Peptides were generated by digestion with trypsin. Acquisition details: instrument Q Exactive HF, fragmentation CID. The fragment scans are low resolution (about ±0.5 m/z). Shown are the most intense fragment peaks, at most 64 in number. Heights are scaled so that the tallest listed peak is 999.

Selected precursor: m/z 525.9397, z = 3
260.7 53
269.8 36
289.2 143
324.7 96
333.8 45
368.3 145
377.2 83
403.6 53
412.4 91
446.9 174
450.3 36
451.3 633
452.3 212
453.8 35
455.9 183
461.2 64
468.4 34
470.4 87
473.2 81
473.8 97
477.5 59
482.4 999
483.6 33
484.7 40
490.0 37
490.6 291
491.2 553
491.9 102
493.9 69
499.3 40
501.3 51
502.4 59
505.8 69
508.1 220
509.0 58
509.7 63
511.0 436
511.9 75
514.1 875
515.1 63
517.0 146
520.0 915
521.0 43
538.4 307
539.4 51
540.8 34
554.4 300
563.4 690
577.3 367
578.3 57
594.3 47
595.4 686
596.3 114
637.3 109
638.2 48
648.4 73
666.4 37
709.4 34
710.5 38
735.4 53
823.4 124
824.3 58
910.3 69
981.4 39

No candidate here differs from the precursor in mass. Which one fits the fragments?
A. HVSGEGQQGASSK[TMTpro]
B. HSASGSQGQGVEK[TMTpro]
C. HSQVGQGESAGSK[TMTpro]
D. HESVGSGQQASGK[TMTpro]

Option C.

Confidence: 99%
Ions assigned:
| m/z | ion |
|---|---|
| 482.4 | b10-H2O++ |
| 595.4 | y3+ |
| 451.3 | y1+ |
| 491.2 | b10++ or b5-H2O+ |
| 538.4 | y2+ |
| 455.9 | b9++ |
| 446.9 | b9-H2O++ |
| 823.4 | b8+ |
| 596.3 | y3+ isotope |
| 637.3 | b6+ |
| 412.4 | b8++ |
| 470.4 | y7++ |
| 377.2 | y5++ |
| 648.4 | y4-H2O+ |
| 910.3 | b9+ |
| 824.3 | b8+ isotope |
| 735.4 | y5-H2O+ |
| 539.4 | y2+ isotope |
| 638.2 | b6+ isotope |
| 981.4 | b10+ |
| 666.4 | y4+ |